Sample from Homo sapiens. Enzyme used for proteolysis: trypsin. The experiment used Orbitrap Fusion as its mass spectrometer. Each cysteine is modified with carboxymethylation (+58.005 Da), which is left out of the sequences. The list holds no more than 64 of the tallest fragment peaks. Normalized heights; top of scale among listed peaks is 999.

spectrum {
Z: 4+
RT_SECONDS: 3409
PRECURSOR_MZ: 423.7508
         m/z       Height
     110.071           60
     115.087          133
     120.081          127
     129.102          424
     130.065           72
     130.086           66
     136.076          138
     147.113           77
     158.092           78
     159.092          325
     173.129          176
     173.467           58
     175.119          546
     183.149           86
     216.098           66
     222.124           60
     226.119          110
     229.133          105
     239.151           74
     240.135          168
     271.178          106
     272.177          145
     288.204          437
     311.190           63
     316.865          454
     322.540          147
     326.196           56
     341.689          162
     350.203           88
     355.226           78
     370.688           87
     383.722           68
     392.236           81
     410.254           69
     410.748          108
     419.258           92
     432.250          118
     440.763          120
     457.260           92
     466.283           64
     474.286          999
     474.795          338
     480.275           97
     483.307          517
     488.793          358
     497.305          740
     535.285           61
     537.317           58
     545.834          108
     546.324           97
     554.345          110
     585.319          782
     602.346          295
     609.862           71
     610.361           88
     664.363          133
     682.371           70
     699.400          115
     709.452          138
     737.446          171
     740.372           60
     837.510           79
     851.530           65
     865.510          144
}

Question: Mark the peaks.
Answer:
175.12	y1
288.20	y2
474.29	y3
602.35	y4
699.40	y5
350.20	y5²⁺
392.24	b6²⁺
440.76	b7²⁺
497.31	b8²⁺
545.83	b9²⁺
609.86	b10²⁺
158.09	y1-NH3
271.18	y2-NH3
457.26	y3-NH3
229.13	y3-NH3²⁺
585.32	y4-NH3
682.37	y5-NH3
341.69	y5-NH3²⁺
239.15	b2-H2O
240.14	b2-NH3
120.08	b2-H2O²⁺
383.72	b6-NH3²⁺
432.25	b7-NH3²⁺
488.79	b8-NH3²⁺
537.32	b9-NH3²⁺
226.12	internal-PQ
159.09	imm W
610.36	b10²⁺ iso1

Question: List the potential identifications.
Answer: KQKQNRPIPQWIR
Match probability: 99%

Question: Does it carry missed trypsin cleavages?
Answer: 2 found, after K1 and K3.

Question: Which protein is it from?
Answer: Putative ribosomal protein eL39-like 5 (RPL39P5, Q59GN2), residues 16 to 28; it is shared, with other genes numbering 1.

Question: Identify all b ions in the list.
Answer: b6, b7, b8, b9 and b10.

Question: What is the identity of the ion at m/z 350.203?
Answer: Ion y5²⁺ is the peak at m/z 350.203: the last 5 residues (PQWIR), charge 2+.